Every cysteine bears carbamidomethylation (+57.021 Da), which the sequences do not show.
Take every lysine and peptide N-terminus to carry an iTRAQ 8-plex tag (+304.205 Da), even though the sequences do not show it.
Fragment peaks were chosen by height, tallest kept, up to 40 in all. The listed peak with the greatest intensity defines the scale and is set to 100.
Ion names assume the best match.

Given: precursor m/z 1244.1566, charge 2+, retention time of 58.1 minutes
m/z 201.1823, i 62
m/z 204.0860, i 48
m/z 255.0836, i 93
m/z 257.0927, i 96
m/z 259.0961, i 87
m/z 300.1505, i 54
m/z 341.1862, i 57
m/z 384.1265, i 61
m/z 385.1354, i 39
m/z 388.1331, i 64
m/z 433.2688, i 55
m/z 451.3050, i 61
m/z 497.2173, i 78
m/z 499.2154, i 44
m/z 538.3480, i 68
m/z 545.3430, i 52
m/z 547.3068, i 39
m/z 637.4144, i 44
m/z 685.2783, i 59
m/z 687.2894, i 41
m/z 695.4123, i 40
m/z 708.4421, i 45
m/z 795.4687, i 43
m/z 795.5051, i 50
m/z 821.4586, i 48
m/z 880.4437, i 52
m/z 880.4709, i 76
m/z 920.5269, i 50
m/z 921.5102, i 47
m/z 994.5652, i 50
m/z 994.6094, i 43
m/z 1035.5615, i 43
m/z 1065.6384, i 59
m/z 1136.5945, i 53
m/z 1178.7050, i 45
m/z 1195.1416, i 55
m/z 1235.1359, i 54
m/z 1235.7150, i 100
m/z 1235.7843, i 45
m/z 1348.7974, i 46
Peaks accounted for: {"y5": 545.3430, "y7": 821.4586, "y8": 920.5269, "y9": 1035.5615, "y10": 1136.5945, "b2": 433.2688, "b3": 547.3068, "b6": 880.4437, "parent-H2O^2": 1235.1359}
Peptide: GANFADVIQMTDVFEGSIIR (90%)
Theoretical neutral mass: 2486.2782 Da | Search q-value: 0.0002 | Precursor neutral mass: 2486.299 Da

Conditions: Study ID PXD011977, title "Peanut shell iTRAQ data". The specimen is from Arachis hypogaea. The sample: run type: fraction series; material: shell; extract: high-pH reversed-phase peptide fraction; itraq channels: mixed treatment conditions. Digested with trypsin. Source instrument: TripleTOF 5600.